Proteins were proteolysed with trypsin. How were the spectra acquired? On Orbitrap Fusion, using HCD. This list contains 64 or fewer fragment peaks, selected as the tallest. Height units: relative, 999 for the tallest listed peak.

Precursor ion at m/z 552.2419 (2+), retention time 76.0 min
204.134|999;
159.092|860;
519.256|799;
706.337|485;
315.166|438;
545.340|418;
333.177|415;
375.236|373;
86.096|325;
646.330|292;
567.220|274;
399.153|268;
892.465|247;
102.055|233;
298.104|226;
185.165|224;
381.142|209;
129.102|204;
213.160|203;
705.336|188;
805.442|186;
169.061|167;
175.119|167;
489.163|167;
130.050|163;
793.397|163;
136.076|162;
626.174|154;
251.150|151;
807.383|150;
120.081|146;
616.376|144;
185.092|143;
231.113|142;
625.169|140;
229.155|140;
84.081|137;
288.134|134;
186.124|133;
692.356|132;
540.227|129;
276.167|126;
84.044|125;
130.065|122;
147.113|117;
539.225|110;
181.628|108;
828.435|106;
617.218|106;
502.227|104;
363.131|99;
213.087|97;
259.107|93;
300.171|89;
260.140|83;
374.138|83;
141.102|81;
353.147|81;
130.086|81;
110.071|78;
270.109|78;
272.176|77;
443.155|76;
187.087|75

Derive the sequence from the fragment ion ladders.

For the precursor at m/z 552.2419 in charge state 2+, the neutral mass is 1102.469 Da.

Take water plus a proton (19.018) as the start and read the y series from the C-terminus:
y1 147.113: +128.095 = K
y2 204.134: +57.021 = G
y3 333.177: +129.043 = E
y4 519.256: +186.079 = W
y5 705.336: +186.080 = W
Step from the final y ion to the whole peptide (MH+): 398.14 = a gap that this step does not resolve

From a start of one proton (1.007), the b ions read from the N-terminal end:
b? 169.061: +168.054 = a gap that this step does not resolve
b? 298.104: +129.043 = E
b? 399.153: +101.049 = T

The steps fix (168.054 Da)ETWWEGK, where a mass stands for residues that they leave open.

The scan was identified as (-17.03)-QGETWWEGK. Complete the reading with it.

168.054: (-17.03)-QG, 168.053 by calculation
Its calculated mass is 1102.472 Da, and the precursor gives 1102.469.

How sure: 0.99
Assigned peaks:
- 84.04: a1
- 84.08: imm K-NH3
- 102.06: imm E
- 129.10: y1-H2O
- 130.09: y1-NH3
- 147.11: y1
- 159.09: imm W
- 169.06: b2
- 186.12: y2-H2O
- 204.13: y2
- 260.14: TW-CO internal
- 270.11: a3
- 288.13: TW internal
- 298.10: b3
- 315.17: y3-H2O
- 333.18: y3
- 381.14: b4-H2O
- 399.15: b4
- 502.23: y4-NH3
- 519.26: y4
- 567.22: b5-H2O
- 705.34: y5